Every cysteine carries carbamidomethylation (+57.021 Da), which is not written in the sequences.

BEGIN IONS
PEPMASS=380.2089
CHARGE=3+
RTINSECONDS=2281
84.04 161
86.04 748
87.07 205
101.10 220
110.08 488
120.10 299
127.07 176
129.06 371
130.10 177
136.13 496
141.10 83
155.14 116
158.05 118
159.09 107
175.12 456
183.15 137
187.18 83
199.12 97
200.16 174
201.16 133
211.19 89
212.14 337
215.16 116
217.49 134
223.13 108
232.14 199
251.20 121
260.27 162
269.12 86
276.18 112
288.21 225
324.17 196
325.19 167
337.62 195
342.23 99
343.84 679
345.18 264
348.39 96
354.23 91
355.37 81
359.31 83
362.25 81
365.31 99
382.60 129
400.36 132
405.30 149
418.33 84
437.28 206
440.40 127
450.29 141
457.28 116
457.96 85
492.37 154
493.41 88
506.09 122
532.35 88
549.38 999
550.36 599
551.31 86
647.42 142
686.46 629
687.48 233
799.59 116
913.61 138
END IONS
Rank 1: AGPNLHGFIGR, 0.99
Modified residues: none
Error: +0.5 ppm
Backbone bonds with an ion: 9 of 10
From protein: Cytochrome c, putative (TGME49_219750, A0A125YIF5)
Residues: 40-50
Precursor neutral mass: 1137.605 Da
Explained peaks: 175.12 (y(1)), 232.14 (y(2)), 345.18 (y(3)), 492.37 (y(4)), 549.38 (y(5)), 686.46 (y(6)), 343.84 (y(6)++), 799.59 (y(7)), 400.36 (y(7)++), 913.61 (y(8)), 457.28 (y(8)++), 506.09 (y(9)++), 129.06 (b(2)), 647.42 (b(7)), 324.17 (b(7)++), 158.05 (y(1)-NH3), 101.10 (a(2)), 86.04 (immonium L/I), 110.08 (immonium H), 120.10 (immonium F), 687.48 (y(6) isotope)

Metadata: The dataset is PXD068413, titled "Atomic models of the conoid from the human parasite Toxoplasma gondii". The sample is from Toxoplasma gondii. The proteins were cleaved with trypsin. The spectra were recorded on Orbitrap Eclipse. Low-resolution MS/MS; allow 0.5 m/z on fragment masses.